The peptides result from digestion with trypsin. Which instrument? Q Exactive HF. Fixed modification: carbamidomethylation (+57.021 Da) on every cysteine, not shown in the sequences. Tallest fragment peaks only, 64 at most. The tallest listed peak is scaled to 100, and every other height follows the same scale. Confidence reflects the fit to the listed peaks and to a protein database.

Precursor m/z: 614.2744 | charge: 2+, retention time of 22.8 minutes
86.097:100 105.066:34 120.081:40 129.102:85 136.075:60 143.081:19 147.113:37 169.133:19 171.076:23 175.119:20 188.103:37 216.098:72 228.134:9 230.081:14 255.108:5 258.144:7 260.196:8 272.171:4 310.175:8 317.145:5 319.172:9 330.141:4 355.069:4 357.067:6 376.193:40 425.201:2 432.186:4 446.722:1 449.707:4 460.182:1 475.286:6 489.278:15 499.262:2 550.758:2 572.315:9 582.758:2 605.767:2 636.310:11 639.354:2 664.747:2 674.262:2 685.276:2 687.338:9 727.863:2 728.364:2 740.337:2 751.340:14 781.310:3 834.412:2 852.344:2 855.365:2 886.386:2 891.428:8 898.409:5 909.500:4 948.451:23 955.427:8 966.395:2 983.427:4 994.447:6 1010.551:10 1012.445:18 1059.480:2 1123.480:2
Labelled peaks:
175.119 → y1 +R
319.172 → y3 +SG
376.193 → y4 +G
489.278 → y5 +I
636.310 → y6 +M[+15.9949]
751.340 → y7 +D
898.409 → y8 +F
449.707 → y8^2
955.427 → y9 +G
1012.445 → y10 +G
216.098 → b2 +NT
330.141 → b4 +GG
572.315 → y6-CH4SO
687.338 → y7-CH4SO
834.412 → y8-CH4SO
891.428 → y9-CH4SO
948.451 → y10-CH4SO
994.447 → y10-H2O
255.108 → b3-H2O
460.182 → b5-NH3
188.103 → a2
258.144 → internal-IGS
86.097 → immonium L/I
120.081 → immonium F
Matches: {"NTGGFDM[+15.9949]IGSGR": "99%"}
Chemical formula: C49H78N16O19S
Theoretical neutral mass: 1226.5350 Da
Bond coverage: 9 of 11
Measured neutral mass: 1226.534 Da
Order not shown by the fragments: N1-T2, S10-G11